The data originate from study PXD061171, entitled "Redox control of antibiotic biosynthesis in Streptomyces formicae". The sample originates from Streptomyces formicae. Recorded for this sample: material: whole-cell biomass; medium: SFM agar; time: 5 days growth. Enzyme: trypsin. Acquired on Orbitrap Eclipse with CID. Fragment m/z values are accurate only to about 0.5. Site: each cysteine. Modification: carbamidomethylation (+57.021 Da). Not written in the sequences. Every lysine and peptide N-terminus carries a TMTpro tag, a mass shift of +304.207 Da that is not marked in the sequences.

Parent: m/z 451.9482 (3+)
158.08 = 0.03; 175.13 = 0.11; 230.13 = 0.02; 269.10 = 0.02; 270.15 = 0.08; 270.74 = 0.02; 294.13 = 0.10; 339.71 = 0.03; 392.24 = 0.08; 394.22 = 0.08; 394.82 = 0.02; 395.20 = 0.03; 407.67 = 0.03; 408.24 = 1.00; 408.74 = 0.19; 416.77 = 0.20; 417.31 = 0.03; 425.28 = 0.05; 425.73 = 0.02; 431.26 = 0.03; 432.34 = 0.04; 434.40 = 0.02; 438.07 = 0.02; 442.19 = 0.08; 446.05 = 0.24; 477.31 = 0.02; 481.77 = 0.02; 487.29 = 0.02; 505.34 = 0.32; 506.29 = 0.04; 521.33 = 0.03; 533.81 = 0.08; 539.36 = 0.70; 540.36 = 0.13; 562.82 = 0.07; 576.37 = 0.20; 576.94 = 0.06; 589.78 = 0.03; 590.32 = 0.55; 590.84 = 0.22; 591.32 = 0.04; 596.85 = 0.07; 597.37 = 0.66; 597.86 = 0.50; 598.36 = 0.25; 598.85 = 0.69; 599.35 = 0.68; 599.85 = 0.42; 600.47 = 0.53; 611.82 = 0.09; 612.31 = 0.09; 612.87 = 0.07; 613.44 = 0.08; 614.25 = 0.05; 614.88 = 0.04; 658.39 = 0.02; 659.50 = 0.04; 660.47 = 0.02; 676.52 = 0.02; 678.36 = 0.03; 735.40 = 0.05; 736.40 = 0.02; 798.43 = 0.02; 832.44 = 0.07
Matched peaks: 408.24 b5++; 539.36 y5; 590.32 b9++; 505.34 b2 or b7++; 446.05 parent-H2O+++; 540.36 y5 M+1; 175.13 y1; 533.81 b8++; 270.15 y5++ or y2-H2O; 392.24 b1; 442.19 y4; 659.50 b4; 158.08 y1-NH3; 660.47 b4 M+1
Candidate: SLPGRPPGIR - firm
Modified residues: only the fixed ones | Elemental formula: C54[13C]7H105N17[15N]2O15 | Intensity explained: 36% | Backbone bonds with an ion: 6 of 9 | Protein's organism: Streptomyces formicae | Precursor neutral mass: 1352.823 Da | Residues the ladder does not order: L2-G4, P7-G8